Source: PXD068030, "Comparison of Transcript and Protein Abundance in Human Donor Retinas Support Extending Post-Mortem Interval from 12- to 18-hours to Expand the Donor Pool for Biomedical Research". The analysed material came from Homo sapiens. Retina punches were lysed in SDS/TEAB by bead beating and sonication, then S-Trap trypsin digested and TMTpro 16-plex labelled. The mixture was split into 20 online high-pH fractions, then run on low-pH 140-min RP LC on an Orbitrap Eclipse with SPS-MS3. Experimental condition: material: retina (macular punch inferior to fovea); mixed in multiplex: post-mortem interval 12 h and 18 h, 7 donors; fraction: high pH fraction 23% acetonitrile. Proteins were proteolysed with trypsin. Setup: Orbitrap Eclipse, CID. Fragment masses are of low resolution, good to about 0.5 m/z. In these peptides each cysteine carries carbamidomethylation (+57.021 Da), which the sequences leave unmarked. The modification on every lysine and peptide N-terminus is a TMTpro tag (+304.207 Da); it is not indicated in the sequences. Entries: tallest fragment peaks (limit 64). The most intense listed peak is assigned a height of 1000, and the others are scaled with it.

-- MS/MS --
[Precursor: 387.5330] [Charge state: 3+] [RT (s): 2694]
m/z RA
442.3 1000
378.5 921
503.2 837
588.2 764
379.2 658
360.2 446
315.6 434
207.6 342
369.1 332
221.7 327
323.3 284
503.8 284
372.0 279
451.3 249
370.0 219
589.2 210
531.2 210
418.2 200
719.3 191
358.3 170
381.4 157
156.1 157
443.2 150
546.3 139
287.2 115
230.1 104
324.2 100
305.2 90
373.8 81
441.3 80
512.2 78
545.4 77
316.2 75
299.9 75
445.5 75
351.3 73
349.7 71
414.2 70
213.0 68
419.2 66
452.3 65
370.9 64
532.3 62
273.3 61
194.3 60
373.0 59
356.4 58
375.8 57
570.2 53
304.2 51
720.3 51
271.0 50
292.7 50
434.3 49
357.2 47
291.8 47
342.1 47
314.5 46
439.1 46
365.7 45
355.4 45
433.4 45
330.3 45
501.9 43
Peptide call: HMGLFDH
Estimated probability: 0.99
Modified residues: only the fixed ones; Formula: C46[13C]7H78N12[15N]2O13S; Precursor mass error: +0.2 ppm; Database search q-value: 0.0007; From protein: Isocitrate dehydrogenase [NAD] subunit alpha, mitochondrial (IDH3A, P50213); Location: 317-323; Precursor neutral mass: 1159.577 Da; Termini: one end was not made by the enzyme; Residues whose order the peaks leave open: none
Explained peaks: 442.3 b1, 503.2 b6++, 588.2 y5, 360.2 y6++, 315.6 b3++, 221.7 b1++, 372.0 b4++, 589.2 y5 isotope, 531.2 y4, 418.2 y3, 719.3 y6, 156.1 y1, 443.2 b1 isotope, 287.2 b2++, 545.4 a2, 414.2 a1, 419.2 y3 isotope, 532.3 y4 isotope, 720.3 y6 isotope, 271.0 y2